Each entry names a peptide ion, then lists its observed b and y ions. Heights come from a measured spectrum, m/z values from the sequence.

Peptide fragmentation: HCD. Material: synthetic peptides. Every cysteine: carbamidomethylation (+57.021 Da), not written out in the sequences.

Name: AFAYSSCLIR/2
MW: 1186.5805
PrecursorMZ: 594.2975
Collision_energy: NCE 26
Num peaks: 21
175.119 9 y1+
219.113 83 b2+
288.203 5 y2+
290.150 50 b3+
368.195 1 y6++
401.287 3 y3+
449.726 8 y7++
453.213 3 b4+
485.245 4 y8++
540.245 2 b5+
558.779 4 y9++
561.318 7 y4+
627.277 1 b6+
648.350 26 y5+
735.382 87 y6+
787.308 1 b7+
898.445 77 y7+
900.392 1 b8+
969.482 100 y8+
1013.476 1 b9+
1116.551 1 y9+

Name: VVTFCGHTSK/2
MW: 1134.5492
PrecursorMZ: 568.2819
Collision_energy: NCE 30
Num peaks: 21
147.113 3 y1+
199.144 44 b2+
234.145 5 y2+
300.192 10 b3+
335.193 6 y3+
345.155 2 y6++
418.690 8 y7++
447.260 1 b4+
469.213 41 y8++
472.251 4 y4+
495.229 1 b9++
518.748 14 y9++
529.273 13 y5+
664.312 1 b6+
689.304 34 y6+
801.371 2 b7+
836.372 27 y7+
902.419 2 b8+
937.420 100 y8+
989.451 1 b9+
1036.488 7 y9+

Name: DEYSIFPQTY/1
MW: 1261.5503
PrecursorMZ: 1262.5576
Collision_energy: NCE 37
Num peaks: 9
182.081 20 y1+
245.077 100 b2+
283.129 11 y2+
408.140 27 b3+
411.187 5 y3+
495.172 16 b4+
508.240 21 y4+
608.256 1 b5+
655.309 3 y5+

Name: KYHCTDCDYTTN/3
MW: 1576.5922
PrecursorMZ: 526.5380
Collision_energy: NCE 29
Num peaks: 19
133.061 100 y1+
234.108 27 y2+
292.166 2 b2+
295.131 1 b4++
335.156 1 y3+
345.655 1 b5++
403.169 4 b6++
429.224 7 b3+
483.184 4 b7++
540.697 52 b8++
589.255 3 b4+
622.229 36 b9++
672.753 23 b10++
690.303 2 b5+
723.277 9 b11++
805.330 3 b6+
965.360 2 b7+
1080.387 8 b8+
1243.451 3 b9+

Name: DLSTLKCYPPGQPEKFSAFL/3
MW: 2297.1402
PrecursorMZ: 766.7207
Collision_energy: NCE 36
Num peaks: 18
132.102 86 y1+
229.118 100 b2+
279.170 69 y2+
316.150 18 b3+
417.198 13 b4+
469.753 39 y8++
530.282 20 b5+
539.766 5 b9++
562.293 5 y10++
659.346 46 y12++
712.403 26 y6+
818.408 54 b7+
841.445 9 y7+
938.498 78 y8+
981.471 68 b8+
1220.631 18 y11+
1232.598 9 b11+
1317.684 8 y12+